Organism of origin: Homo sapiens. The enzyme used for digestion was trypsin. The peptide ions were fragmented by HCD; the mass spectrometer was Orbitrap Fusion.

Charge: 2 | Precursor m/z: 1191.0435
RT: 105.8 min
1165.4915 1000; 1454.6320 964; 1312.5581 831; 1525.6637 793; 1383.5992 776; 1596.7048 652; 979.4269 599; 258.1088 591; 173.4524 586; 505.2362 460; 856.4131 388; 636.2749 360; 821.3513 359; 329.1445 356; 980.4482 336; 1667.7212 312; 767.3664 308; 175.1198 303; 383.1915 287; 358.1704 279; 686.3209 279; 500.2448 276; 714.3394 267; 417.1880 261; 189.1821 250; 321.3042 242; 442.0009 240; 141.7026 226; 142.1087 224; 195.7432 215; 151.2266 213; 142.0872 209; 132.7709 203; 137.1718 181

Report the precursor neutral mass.
With 1.00728 as the proton mass, (m/z − 1.00728) × 2 = 2380.072 Da.

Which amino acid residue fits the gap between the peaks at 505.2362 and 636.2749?
The match is methionine (M): gap 131.0387, residue mass 131.0405.

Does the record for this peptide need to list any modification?
Negative.

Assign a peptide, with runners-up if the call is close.
* GEAVAASGAAAAAAFGESAGQMSNER | firm, 98%

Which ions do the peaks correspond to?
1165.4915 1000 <y11>; 1454.6320 964 <y14>; 1312.5581 831 <y12>; 1525.6637 793 <y15>; 1383.5992 776 <y13>; 1596.7048 652 <y16>; 979.4269 599 <y9>; 258.1088 591 <b3>; 173.4524 586 <?>; 505.2362 460 <y4>; 856.4131 388 <b11>; 636.2749 360 <y5>; 821.3513 359 <y7>; 329.1445 356 <?>; 980.4482 336 <?>; 1667.7212 312 <y17>; 767.3664 308 <b10-H2O>; 175.1198 303 <y1>; 383.1915 287 <?>; 358.1704 279 <?>; 686.3209 279 <?>; 500.2448 276 <?>; 714.3394 267 <b9>; 417.1880 261 <?>; 189.1821 250 <?>; 321.3042 242 <?>; 442.0009 240 <?>; 141.7026 226 <?>; 142.1087 224 <?>; 195.7432 215 <?>; 151.2266 213 <?>; 142.0872 209 <?>; 132.7709 203 <?>; 137.1718 181 <?>

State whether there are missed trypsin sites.
None were missed.